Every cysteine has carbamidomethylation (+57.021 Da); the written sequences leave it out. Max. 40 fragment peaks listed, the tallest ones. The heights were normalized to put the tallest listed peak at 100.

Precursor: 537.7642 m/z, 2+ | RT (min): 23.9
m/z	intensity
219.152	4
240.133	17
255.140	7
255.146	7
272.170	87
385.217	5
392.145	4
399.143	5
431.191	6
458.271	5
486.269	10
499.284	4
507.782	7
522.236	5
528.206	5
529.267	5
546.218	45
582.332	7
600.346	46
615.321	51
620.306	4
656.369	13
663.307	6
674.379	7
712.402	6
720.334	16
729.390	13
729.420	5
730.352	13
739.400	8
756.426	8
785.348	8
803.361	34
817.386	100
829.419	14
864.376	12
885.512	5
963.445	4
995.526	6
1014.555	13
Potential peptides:
- EKPGEFDPR, probability 99%
Mods: none
Molecular formula: C47H71N13O16
Share of listed intensity explained: 53%
Backbone bonds with an ion: 4 of 8
Protein: Fructose-1,6-bisphosphate aldolase (CCNA_03360, A0A0H3CBD8)
Protein positions: 294-302
Species: Caulobacter vibrioides
Precursor neutral mass: 1073.514 Da
Specificity: one end was not made by the enzyme
Residues the ladder does not order: E1-K2, E5-D7, P8-R9
Assigned peaks: 272.170 [y2 +PR], 663.307 [y5 +EFD], 720.334 [y6 +G], 817.386 [y7 +P], 803.361 [b7], 255.146 [y2-NH3], 240.133 [b2-H2O], 785.348 [b7-H2O], 392.145 [int(EFD)], 431.191 [int(PGEF)], 546.218 [int(PGEFD)]

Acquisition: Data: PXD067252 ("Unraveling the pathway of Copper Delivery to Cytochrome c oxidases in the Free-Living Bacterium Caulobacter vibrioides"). Species of origin: Caulobacter vibrioides NA1000. The sample: strain: NA1000; material: whole cells. Peptides were produced with trypsin as the protease. Acquired on timsTOF Pro.